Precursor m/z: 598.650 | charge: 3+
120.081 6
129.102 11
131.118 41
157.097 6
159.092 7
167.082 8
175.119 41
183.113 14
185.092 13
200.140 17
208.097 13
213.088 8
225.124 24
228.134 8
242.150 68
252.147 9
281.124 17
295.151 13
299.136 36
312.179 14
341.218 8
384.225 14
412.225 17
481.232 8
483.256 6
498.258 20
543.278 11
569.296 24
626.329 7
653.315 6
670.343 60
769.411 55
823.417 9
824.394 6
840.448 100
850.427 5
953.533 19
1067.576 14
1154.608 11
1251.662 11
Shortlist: {"IQVSDPSNIAVTAWHR": "firm"}
Formula: C79H124N24O24; Theoretical neutral mass: 1792.9220 Da; Explained intensity: 83%; Cleavages seen: 13 of 15; Order not fixed by the main ion series: I1-Q2, S4-D5
Fragment ions: 175.119 [y1]; 312.179 [y2]; 498.258 [y3]; 569.296 [y4]; 670.343 [y5]; 769.411 [y6]; 840.448 [y7]; 953.533 [y8]; 1067.576 [y9]; 1154.608 [y10]; 1251.662 [y11]; 626.329 [y11²⁺]; 242.150 [b2]; 341.218 [b3]; 543.278 [b5]; 295.151 [y2-NH3]; 481.232 [y3-NH3]; 653.315 [y5-NH3]; 823.417 [y7-NH3]; 225.124 [b2-NH3]; 157.097 [int(PS-CO)]; 167.082 [int(PS-H2O)]; 185.092 [int(PS)]; 200.140 [int(QV-CO)]; 213.088 [int(DP)]; 228.134 [int(QV)]; 281.124 [int(PSN-H2O)]; 299.136 [int(PSN)]; 483.256 [int(PSNIA)]; 159.092 [Imm-W]

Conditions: In terms of species, the sample is from Treponema denticola ATCC 35405. Proteins were cut into peptides with trypsin. Which instrument and fragmentation? Q Exactive and HCD.